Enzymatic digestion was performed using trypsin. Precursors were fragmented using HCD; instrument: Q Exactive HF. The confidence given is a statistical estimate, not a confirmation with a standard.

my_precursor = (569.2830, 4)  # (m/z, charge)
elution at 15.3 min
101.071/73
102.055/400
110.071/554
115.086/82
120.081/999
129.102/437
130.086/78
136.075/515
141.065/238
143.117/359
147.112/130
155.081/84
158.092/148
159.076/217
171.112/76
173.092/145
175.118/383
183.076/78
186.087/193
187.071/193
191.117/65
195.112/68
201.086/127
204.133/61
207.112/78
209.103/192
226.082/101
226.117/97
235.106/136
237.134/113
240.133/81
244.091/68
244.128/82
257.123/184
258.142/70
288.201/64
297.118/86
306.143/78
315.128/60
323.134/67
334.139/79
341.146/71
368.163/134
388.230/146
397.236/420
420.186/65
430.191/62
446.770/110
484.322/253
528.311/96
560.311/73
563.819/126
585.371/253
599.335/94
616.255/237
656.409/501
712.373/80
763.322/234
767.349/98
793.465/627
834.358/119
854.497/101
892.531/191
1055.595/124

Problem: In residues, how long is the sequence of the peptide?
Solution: Peptide length = 21 residues.

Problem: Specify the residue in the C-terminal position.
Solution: It is arginine (R).

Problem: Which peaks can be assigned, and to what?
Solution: 102.055 imm(E), 110.071 imm(H), 120.081 imm(F), 136.075 imm(Y), 155.081 AT-H2O internal, 158.092 y1-NH3, 159.076 a2, 173.092 AT internal, 175.118 y1, 183.076 AE-H2O internal, 186.087 NA internal, 187.071 b2, 201.086 AE internal, 209.103 HA internal, 226.082 EN-H2O internal, 235.106 b5-H2O^2, 237.134 VH internal, 244.091 EN internal, 244.128 DK internal, 257.123 NAA internal, 288.201 y2, 297.118 AEN-H2O internal, 306.143 AAY internal, 315.128 AEN internal, 334.139 GEF internal, 388.230 y7-H2O^2, 397.236 y7^2, 420.186 NAAY internal, 430.191 b4, 446.770 y8^2, 484.322 y4, 563.819 y10^2, 585.371 y5, 599.335 y11^2, 616.255 b6, 656.409 y6, 712.373 y13-NH3^2, 763.322 b7, 793.465 y7, 834.358 b8, 892.531 y8, 1055.595 y9

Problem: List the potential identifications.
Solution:
1. ADDKGEFAENAAYVHATPVIR: very high, 99%

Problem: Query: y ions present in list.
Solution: y1, y2, y4, y5, y6, y7, y8, y9, y10 and y11.